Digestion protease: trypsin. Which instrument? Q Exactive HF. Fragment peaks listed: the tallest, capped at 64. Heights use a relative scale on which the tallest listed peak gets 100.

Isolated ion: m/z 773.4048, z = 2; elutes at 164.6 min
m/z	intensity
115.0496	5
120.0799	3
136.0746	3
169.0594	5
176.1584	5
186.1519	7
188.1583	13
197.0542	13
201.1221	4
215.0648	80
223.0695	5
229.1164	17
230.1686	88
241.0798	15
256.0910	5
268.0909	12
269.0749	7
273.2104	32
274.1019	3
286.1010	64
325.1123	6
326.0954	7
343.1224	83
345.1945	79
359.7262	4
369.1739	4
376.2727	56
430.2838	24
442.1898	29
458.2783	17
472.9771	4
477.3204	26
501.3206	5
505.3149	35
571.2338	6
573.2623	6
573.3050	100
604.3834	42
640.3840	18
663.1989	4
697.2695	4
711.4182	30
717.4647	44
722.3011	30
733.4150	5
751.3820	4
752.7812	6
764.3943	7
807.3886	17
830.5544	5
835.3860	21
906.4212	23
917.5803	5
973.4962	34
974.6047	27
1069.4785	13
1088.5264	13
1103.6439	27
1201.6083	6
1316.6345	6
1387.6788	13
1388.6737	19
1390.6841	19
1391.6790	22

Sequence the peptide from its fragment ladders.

Converting the precursor at m/z 773.4048 (2+) to neutral mass gives 1544.795 Da.

The y-ion series, read from the C-terminus, with a start of 19.018 (water plus a proton):
y1 376.2727: +357.2549 = K(+229.16)
y2 477.3204: +101.0477 = T
y3 640.3840: +163.0636 = Y
y4 711.4182: +71.0342 = A
y6 973.4962: +262.0780 = possibly C(+45.99) + L/I, or D + F, or D + M(+15.99), or M + M (order not shown)
y7 1088.5264: +115.0302 = D
y8 1201.6083: +113.0819 = L/I
What is left from the last y ion to MH+: 344.19 = D with the terminal +229.16

In the b series, reading runs from the N-terminus and begins at a proton (1.007):
b1 345.1945: +344.1872 = D with the terminal +229.16
b2 458.2783: +113.0838 = L/I
b3 573.3050: +115.0267 = D
b4 722.3011: +148.9961 = C(+45.99)
b5 835.3860: +113.0849 = L/I
b6 906.4212: +71.0352 = A
b7 1069.4785: +163.0573 = Y
From the end of the b ladder to the whole peptide (MH+, less water): 458.31 = possibly K(+229.16) + T (order not shown)

The matched sequence, [+229.1629]-DIDC[+45.9877]IAYTK[+229.1629], has a theoretical mass of 1544.798 Da. Note that the steps do not separate L from I.

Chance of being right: 99%
What each peak is:
136.0746	Y immonium
230.1686	cleaved tag
345.1945	b1
376.2727	y1
430.2838	a2
458.2783	b2
477.3204	y2
573.3050	b3
640.3840	y3
711.4182	y4
722.3011	b4
764.3943	precursor-H2O++
807.3886	a5
835.3860	b5
906.4212	b6
973.4962	y6
1069.4785	b7
1088.5264	y7
1201.6083	y8